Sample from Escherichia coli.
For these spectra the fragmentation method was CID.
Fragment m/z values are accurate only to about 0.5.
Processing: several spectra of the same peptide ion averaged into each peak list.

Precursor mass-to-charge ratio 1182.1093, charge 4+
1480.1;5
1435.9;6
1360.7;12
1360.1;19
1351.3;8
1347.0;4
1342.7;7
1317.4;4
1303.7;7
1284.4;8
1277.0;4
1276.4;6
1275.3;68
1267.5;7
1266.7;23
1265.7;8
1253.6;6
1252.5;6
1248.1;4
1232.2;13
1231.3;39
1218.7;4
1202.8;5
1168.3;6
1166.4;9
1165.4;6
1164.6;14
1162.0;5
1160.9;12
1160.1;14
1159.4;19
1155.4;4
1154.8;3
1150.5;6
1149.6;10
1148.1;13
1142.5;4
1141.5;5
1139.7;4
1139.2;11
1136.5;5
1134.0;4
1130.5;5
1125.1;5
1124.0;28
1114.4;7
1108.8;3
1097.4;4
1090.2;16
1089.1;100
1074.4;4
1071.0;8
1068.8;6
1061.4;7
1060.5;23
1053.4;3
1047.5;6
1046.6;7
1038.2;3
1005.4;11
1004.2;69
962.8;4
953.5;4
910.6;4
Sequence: VSFSYDGNTVTLPVEIAEGLTAGQVGLPMGMSGIAPVLAGAHLEDLK
Confidence in the match: fairly high
Molecular formula: C210H338N52O67S2
Calculated mass: 4724.4081 Da
Intensity explained: 47%
Bonds covered: 5 of 46
Protein match: NADH-quinone oxidoreductase subunit G (nuoG, P33602)
Peak annotations:
m/z 1089.1: y22++
m/z 1004.2: y20++
m/z 1275.3: b25++
m/z 1231.3: y25++
m/z 1266.7: y26++ or b12-H2O
m/z 1060.5: y21++
m/z 1360.1: b27++
m/z 1148.1: y35+++